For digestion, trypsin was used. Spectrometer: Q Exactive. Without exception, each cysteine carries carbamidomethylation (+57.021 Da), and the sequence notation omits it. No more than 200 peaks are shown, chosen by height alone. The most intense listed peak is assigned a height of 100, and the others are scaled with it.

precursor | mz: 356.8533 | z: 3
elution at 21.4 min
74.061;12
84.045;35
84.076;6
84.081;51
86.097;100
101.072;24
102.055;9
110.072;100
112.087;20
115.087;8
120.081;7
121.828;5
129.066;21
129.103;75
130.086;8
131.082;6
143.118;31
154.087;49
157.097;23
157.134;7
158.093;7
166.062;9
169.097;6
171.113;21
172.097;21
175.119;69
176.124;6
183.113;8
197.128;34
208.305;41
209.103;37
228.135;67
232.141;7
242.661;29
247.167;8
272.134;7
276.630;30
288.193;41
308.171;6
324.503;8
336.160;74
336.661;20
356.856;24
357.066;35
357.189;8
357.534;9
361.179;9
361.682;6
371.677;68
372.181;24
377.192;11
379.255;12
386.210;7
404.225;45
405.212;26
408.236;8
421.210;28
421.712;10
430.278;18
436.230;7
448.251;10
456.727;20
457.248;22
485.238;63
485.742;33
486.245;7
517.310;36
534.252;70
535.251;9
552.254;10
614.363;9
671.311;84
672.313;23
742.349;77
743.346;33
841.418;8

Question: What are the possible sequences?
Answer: VGAVAHETER (confident, 99%)

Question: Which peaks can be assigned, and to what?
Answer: 175.119 y1 | 405.212 y3 | 534.252 y4 | 671.311 y5 | 336.160 y5++ | 742.349 y6 | 371.677 y6++ | 841.418 y7 | 421.210 y7++ | 456.727 y8++ | 485.238 y9++ | 157.097 b2 | 228.135 b3 | 158.093 y1-NH3 | 129.103 a2 | 101.072 int(GA-CO) | 129.066 int(GA) | 143.118 int(AV-CO) | 171.113 int(AV) | 209.103 int(AH) | 308.171 int(VAH) | 74.061 imm(T) | 84.045 imm(E-H2O) | 102.055 imm(E) | 110.072 imm(H) | 112.087 imm(R-NH3) | 176.124 y1 isotope | 336.661 y5++ isotope | 372.181 y6++ isotope | 421.712 y7++ isotope | 485.742 y9++ isotope | 486.245 y9++ 2nd isotope | 535.251 y4 isotope | 672.313 y5 isotope | 743.346 y6 isotope

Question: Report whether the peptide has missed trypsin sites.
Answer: None present.